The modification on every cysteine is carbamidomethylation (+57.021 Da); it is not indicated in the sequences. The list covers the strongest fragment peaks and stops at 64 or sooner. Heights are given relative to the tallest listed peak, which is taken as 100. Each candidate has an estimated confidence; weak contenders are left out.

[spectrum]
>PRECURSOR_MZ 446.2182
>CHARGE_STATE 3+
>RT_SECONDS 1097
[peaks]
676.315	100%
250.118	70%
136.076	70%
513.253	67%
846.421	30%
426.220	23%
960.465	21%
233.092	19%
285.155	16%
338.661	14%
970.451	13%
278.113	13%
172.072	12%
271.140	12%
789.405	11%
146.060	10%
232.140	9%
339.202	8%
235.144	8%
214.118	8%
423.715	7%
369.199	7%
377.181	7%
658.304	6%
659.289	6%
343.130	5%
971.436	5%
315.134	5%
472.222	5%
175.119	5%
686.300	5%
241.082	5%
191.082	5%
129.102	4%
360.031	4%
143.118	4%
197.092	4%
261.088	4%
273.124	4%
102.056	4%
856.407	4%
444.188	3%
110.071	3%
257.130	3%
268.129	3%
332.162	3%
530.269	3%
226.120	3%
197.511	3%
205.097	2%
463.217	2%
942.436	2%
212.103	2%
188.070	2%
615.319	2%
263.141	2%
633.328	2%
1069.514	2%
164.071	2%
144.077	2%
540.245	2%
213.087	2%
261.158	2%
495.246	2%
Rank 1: NYVNGLYSGHGR
Confidence in the match: confident, 99%
Chemical formula: C58H85N19O18
Calculated monoisotopic mass: 1335.6320 Da
Error: +0.6 ppm
Share of listed intensity explained: 79%
Backbone bonds with an ion: 10 of 11
Protein: Glucose-methanol-choline oxidoreductase N-terminal domain-containing protein (SMACR_05626, A0A8S8ZNN4)
Residues whose order the peaks leave open: N1-Y2
Peak identities: 110.071 [imm. H], 136.076 [imm. Y], 144.077 [int. NG-CO], 172.072 [int. NG], 175.119 [y_1], 214.118 [int. VN], 232.140 [y_2], 235.144 [int. YV-CO], 250.118 [a_2], 257.130 [y_5^2], 261.088 [b_2-NH3], 263.141 [int. YV], 271.140 [int. VNG], 278.113 [b_2], 285.155 [int. NGL], 338.661 [y_6^2], 369.199 [y_3], 377.181 [b_3], 423.715 [y_8^2], 426.220 [y_4], 472.222 [y_9-NH3^2], 495.246 [y_5-H2O], 513.253 [y_5], 530.269 [y_10^2], 658.304 [y_6-H2O], 659.289 [y_6-NH3], 676.315 [y_6], 789.405 [y_7], 846.421 [y_8], 960.465 [y_9]

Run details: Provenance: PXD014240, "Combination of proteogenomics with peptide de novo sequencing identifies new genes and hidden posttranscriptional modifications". The analysed material came from Sordaria macrospora. Recorded for this sample: strain: R19027 (wild type); genotype: wild type; genome: PRJNA391581; material: mycelium; time: 7 days; medium: BMM liquid medium; method: trypsin digestion, pH 8. The protein sample was treated with trypsin for digestion.